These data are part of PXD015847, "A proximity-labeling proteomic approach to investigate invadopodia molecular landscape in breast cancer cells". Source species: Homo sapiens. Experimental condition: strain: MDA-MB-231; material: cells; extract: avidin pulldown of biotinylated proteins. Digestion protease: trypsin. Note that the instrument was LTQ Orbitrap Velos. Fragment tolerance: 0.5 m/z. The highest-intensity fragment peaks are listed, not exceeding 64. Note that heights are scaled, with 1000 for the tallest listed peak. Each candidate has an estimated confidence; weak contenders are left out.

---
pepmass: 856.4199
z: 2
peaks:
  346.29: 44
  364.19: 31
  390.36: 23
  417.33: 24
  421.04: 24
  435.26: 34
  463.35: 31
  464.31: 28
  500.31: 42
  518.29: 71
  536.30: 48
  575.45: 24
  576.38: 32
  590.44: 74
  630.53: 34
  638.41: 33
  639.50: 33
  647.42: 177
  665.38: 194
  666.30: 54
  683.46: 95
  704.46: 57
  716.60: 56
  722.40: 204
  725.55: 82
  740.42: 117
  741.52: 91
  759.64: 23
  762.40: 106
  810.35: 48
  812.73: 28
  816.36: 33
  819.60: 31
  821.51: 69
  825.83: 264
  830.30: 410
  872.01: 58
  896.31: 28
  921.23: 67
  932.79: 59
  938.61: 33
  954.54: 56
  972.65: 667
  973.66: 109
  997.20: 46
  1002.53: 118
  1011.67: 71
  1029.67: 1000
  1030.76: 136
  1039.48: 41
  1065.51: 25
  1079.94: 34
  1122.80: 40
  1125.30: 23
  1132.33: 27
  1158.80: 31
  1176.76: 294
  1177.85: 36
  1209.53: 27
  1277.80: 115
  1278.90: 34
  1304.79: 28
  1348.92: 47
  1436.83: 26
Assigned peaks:
m/z 346.29: b3-H2O
m/z 364.19: b3
m/z 390.36: y3
m/z 417.33: b4-H2O
m/z 435.26: b4
m/z 518.29: b5-H2O
m/z 536.30: b5
m/z 590.44: y5
m/z 639.50: y11²⁺
m/z 665.38: b6-H2O
m/z 666.30: b6-H2O 13C
m/z 683.46: b6
m/z 722.40: b7-H2O
m/z 725.55: y13²⁺
m/z 740.42: b7
m/z 762.40: y6
m/z 819.60: b8-H2O
m/z 954.54: y8-H2O
m/z 972.65: y8
m/z 973.66: y8 13C
m/z 1011.67: y9-H2O
m/z 1029.67: y9
m/z 1030.76: y9 13C
m/z 1158.80: y10-H2O
m/z 1176.76: y10
m/z 1177.85: y10 13C
m/z 1209.53: b11
m/z 1277.80: y11
m/z 1278.90: y11 13C
m/z 1304.79: b12-H2O
m/z 1348.92: y12
m/z 1436.83: b13
Suggested sequence: DFTATFGPLD(cam)SLNTR
Est. probability: 0.60
Also possible: something unlisted (0.40)
Observed mass: 1710.825 Da